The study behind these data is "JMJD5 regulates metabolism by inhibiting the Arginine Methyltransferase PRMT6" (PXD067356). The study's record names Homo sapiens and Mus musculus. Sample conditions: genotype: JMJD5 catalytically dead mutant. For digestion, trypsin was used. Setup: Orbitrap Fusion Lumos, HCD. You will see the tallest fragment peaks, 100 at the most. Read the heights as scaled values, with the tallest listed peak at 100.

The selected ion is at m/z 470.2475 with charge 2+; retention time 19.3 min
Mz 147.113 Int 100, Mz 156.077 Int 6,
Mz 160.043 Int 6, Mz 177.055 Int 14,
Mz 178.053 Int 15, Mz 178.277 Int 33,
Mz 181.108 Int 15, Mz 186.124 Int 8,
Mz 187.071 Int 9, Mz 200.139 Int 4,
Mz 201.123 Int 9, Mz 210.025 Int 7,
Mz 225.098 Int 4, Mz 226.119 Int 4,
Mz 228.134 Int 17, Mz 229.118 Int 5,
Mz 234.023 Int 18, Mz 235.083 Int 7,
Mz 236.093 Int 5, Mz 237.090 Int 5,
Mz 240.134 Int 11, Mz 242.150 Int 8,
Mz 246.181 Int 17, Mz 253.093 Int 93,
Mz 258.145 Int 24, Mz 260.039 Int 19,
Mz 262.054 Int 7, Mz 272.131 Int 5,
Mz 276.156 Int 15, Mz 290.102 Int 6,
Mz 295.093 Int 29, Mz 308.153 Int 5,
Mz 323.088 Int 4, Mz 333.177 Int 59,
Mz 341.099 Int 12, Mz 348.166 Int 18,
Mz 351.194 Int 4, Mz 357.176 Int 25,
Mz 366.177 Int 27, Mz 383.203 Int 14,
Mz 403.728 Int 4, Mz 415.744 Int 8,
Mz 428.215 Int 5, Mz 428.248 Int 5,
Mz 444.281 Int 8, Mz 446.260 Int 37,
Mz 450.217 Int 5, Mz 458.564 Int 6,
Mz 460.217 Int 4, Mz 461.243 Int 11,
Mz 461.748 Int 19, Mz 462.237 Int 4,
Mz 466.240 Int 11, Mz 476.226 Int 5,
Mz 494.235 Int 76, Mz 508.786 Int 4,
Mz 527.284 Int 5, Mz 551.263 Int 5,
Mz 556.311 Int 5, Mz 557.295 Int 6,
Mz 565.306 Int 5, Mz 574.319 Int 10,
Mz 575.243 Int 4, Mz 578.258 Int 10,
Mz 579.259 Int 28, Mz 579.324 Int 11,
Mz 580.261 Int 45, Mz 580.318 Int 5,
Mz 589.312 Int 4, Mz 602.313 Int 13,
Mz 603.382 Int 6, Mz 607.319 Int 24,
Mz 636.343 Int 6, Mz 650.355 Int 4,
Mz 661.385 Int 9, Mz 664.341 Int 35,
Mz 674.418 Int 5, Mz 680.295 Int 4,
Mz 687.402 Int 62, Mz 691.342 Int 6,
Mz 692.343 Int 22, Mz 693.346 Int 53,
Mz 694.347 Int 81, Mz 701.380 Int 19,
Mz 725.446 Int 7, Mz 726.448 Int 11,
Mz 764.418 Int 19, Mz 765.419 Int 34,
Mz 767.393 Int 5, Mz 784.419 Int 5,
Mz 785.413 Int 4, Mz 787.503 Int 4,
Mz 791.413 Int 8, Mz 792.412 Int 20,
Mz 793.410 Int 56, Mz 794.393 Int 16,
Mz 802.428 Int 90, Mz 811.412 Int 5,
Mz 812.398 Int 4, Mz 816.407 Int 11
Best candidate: HDLQIGEK - almost certain
Formula: C40H66N12O14 | Precursor mass error: -1.8 ppm | Intensity explained: 48% | Backbone bonds with an ion: 7 of 7 | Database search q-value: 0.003 | Measured neutral mass: 938.480 Da | Residues the ladder does not order: none
Assigned peaks:
147.113,y1
276.156,y2
333.177,y3
446.260,y4
574.319,y5
687.402,y6
802.428,y7
253.093,b2
366.177,b3
494.235,b4
607.319,b5
664.341,b6
258.145,y2-18
428.248,y4-18
556.311,y5-18
557.295,y5-17
784.419,y7-18
235.083,b2-18
348.166,b3-18
476.226,b4-18
589.312,b5-18
225.098,a2
466.240,a4
579.324,a5
636.343,a6
461.243,parent-18^2+
187.071,internal-GE
201.123,internal-DL-28
229.118,internal-DL
242.150,internal-LQ
357.176,internal-DLQ
428.215,internal-QIGE